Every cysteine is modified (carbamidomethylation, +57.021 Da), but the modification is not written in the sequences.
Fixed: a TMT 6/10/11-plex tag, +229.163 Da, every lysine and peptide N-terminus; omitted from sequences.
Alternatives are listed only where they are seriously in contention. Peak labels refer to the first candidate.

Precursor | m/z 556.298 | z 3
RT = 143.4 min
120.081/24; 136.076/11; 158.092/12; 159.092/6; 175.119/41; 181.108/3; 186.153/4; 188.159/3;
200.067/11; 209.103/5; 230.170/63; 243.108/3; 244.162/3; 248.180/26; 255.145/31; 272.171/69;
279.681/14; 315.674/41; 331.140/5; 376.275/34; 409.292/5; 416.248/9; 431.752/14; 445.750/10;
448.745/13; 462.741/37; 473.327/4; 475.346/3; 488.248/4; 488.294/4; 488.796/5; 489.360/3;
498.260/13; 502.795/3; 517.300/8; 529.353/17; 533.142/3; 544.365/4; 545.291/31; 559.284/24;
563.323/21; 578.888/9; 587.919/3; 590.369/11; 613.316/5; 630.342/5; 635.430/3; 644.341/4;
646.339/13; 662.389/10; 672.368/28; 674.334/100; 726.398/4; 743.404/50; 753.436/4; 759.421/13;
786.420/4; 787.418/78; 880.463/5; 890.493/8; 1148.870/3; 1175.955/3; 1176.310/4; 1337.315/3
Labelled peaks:
y1	175.119
y2	272.171
y4	488.248
y5	559.284
y6	672.368
y7	743.404
y8	880.463
b1	416.248
b2	545.291
b3	674.334
b4	787.418
b5++	462.741
b6++	498.260
y1-NH3	158.092
y2-NH3	255.145
a2	517.300
a3	646.339
a4	759.421
internal HA-CO	181.108
internal HA	209.103
immonium W	159.092
whole tag	230.170
Ranking:
1) WEELHALASEPR, probability 0.99
Elemental formula: C72[13C]4H116N19[15N]O22
Backbone bonds with an ion: 10 of 11
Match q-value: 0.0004
Protein's organism: Homo sapiens
Precursor neutral mass: 1665.872 Da

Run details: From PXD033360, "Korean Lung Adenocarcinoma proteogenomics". Source species: Homo sapiens. Conditions of this sample: material: lung tissue; clinical group: never-smoker lung adenocarcinoma without EGFR or ALK alteration; extract: tryptic peptides, high-pH reversed-phase fraction, global proteome; fraction: 16. Digestion protease: trypsin. The instrument in this experiment was Q Exactive; ions were fragmented by HCD.